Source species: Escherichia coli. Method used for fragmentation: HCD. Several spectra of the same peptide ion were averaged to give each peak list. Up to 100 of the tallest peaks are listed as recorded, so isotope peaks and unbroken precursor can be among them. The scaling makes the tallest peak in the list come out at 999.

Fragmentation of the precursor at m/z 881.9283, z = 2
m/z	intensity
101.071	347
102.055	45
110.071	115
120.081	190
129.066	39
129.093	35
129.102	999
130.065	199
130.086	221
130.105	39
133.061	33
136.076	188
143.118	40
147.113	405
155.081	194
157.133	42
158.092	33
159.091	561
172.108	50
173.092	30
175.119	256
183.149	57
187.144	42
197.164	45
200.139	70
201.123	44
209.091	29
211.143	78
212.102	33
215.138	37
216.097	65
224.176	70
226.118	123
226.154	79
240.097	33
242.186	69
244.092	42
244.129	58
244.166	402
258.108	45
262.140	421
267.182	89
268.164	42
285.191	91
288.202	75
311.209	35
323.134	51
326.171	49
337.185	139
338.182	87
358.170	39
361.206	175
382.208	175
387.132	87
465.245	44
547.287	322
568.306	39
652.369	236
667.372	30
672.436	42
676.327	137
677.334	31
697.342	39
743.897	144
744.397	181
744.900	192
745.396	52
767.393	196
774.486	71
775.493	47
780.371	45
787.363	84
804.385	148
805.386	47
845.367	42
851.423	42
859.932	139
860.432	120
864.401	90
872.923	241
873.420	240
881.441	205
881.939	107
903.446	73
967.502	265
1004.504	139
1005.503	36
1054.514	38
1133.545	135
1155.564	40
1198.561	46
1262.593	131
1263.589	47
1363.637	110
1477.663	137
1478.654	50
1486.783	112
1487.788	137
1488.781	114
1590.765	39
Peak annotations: 147.113 y(1)+ +K, 262.140 y(2)+ +D, 361.206 y(3)+ +V, 547.287 y(4)+ +W, 676.327 y(5)+ +E, 804.385 y(6)+ +Q, 903.446 y(7)+ +V, 1004.504 y(8)+ +T, 1133.545 y(9)+ +E, 1262.593 y(10)+ +E, 1363.637 y(11)+ +T, 1477.663 y(12)+ +N, 1590.765 y(13)+ +L, 129.102 y(1)-H2O+, 130.086 y(1)-NH3+, 244.129 y(2)-H2O+, 787.363 y(6)-NH3+, 268.164 b(2)-H2O+, 382.208 b(3)-H2O+, 1198.561 b(10)-H2O+, 872.923 prec-H2O++, 881.939 prec++, 101.071 imm Q, 102.055 imm E, 159.091 imm W, 130.105 y(1)-H2O+ isotope, 677.334 y(5)+ isotope, 805.386 y(6)+ isotope, 873.420 prec-H2O++ isotope, 1005.503 y(8)+ isotope, 1263.589 y(10)+ isotope, 1478.654 y(12)+ isotope
Best hit: K[+43.9898]LNTEETVQEWVDK (prob. 99%)
Chemical formula: C76H119N19O29 | Theoretical neutral mass: 1761.8421 Da | Share of listed intensity explained: 48% | Source protein: Tyrosine--tRNA ligase (tyrS, P0AGJ9) | Organism: Escherichia coli | Residues whose order the peaks leave open: none